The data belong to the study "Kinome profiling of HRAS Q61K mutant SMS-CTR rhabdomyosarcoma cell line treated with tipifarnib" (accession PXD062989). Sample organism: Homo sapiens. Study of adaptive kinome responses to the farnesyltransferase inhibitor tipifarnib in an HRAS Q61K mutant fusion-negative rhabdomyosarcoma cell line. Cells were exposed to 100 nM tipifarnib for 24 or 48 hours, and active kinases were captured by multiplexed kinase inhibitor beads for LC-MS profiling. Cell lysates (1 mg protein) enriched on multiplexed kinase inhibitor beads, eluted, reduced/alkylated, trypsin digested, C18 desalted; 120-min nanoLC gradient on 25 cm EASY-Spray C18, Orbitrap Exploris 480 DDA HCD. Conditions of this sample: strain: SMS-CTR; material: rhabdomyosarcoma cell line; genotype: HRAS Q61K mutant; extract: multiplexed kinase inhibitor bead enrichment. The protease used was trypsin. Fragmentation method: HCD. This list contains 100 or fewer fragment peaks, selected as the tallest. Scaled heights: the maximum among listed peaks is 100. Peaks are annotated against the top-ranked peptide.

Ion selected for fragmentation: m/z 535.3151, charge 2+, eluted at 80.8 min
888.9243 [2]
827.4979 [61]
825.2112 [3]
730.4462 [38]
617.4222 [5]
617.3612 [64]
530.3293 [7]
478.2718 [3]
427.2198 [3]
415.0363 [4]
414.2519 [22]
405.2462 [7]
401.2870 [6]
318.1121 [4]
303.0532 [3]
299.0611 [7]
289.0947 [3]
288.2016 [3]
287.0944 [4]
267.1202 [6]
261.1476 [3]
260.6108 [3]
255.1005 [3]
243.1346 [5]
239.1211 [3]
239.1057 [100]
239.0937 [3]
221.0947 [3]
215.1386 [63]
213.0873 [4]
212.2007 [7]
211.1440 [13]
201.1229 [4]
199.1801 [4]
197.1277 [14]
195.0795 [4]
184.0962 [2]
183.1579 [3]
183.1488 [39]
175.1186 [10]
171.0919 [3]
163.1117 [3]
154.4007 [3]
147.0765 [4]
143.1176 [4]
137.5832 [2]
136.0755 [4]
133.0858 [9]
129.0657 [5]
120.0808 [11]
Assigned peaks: [(617.3612, "y5"), (215.1386, "a2"), (827.4979, "y7"), (183.1488, "internal IP-CO"), (730.4462, "y6"), (414.2519, "y7²⁺"), (211.1440, "internal IP"), (175.1186, "y1"), (530.3293, "y4"), (405.2462, "y7-H2O²⁺"), (401.2870, "y3"), (243.1346, "b2"), (201.1229, "internal LS"), (288.2016, "y2"), (427.2198, "internal PLSE")]
Sequences that fit:
- EIPLSEILR [99%]
Modified residues: none
Formula: C48H84N12O15
Monoisotopic mass: 1068.6179 Da
Precursor mass error: -2.1 ppm
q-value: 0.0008
Organism: Homo sapiens
Precursor neutral mass: 1068.616 Da
Order not fixed by the main ion series: E1-I2